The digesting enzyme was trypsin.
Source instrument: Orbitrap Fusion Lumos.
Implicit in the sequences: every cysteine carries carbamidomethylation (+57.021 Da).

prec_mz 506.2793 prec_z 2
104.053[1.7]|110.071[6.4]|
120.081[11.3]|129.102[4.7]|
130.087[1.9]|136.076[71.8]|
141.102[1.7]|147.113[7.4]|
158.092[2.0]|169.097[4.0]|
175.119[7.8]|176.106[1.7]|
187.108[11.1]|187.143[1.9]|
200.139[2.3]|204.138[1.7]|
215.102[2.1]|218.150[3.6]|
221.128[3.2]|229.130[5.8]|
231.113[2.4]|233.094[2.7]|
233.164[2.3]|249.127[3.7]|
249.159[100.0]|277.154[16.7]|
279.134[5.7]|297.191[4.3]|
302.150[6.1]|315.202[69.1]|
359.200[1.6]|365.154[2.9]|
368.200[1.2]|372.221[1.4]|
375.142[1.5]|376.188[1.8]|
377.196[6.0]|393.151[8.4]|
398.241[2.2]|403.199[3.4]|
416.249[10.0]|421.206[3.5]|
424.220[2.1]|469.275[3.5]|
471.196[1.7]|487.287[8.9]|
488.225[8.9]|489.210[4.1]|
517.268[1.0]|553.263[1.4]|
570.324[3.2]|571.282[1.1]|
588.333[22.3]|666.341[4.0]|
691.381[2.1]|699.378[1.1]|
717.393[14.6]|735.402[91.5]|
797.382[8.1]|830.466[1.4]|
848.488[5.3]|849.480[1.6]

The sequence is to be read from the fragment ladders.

The precursor's neutral mass is 1010.544 Da, given m/z 506.2793 and charge 2+.

The y-ion series, read from the C-terminus, with a start of 19.018 (water plus a proton):
y1 147.113: +128.095 = K
y2 218.150: +71.037 = A
y3 315.202: +97.052 = P
y4 416.249: +101.047 = T
y5 487.287: +71.038 = A
y6 588.333: +101.046 = T
y7 735.402: +147.069 = F
y8 848.488: +113.086 = L/I
Gap between the last y ion and the whole peptide (MH+): 163.06 = Y

From the N-terminus, the b series, with one proton (1.007) as its origin:
b2 277.154: +276.147 = maybe L/I + Y; order not shown
b3 424.220: +147.066 = F

The peptide in the match is YIFTATPAK, at 1010.544 Da by calculation. Caveat: nothing in these steps tells L from I.

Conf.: near certain, 99%
Ion assignments:
249.159: a2
735.402: y7
136.076: Imm-Y
315.202: y3
588.333: y6
277.154: b2
717.393: y7-H2O
120.081: Imm-F
416.249: y4
487.287: y5
147.113: y1
848.488: y8
129.102: y1-H2O
297.191: y3-H2O
169.097: int PA
218.150: y2
421.206: int FTAT
469.275: y5-H2O
570.324: y6-H2O
200.139: y2-H2O
398.241: y4-H2O
424.220: b3
130.087: y1-NH3
141.102: int PA-CO
359.200: y7-H2O(2+)
368.200: y7(2+)